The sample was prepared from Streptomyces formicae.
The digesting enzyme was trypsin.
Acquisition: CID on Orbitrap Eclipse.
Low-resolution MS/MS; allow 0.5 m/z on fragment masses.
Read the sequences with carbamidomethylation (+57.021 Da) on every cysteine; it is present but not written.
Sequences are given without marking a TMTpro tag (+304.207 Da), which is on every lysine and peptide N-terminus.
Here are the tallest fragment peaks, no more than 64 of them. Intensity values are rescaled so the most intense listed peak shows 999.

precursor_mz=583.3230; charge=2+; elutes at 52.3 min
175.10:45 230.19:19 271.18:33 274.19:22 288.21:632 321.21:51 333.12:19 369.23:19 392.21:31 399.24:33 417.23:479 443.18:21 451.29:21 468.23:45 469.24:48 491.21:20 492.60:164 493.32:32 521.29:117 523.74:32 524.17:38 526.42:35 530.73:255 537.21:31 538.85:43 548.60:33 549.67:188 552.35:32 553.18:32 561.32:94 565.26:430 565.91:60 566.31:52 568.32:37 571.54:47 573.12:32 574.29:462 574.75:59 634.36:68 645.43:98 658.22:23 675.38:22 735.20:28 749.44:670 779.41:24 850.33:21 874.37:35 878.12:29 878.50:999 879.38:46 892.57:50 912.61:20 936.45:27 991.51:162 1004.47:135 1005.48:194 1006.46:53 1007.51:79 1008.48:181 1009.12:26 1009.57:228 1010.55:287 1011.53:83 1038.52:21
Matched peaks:
b5+: 878.50
b4+: 749.44
y2+: 288.21
y3+: 417.23
parent-H2O++: 574.29
b6+: 991.51
b2+: 521.29
y5+: 645.43
b3+: 634.36
b5+ M+1: 879.38
y1+: 175.10
y2-NH3+: 271.18
y3-H2O+: 399.24
a2+: 493.32
b1+: 392.21
Peptide call: SEIDEIR
Estimated probability: 98%
PTMs: only the fixed ones
Elemental formula: C43[13C]7H85N11[15N]2O18
Error: +0.3 ppm
Intensity explained: 52%
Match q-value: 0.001
Protein: Uricase (KY5_6544, A0A291QJ10)
Organism: Streptomyces formicae
Neutral mass: 1164.631 Da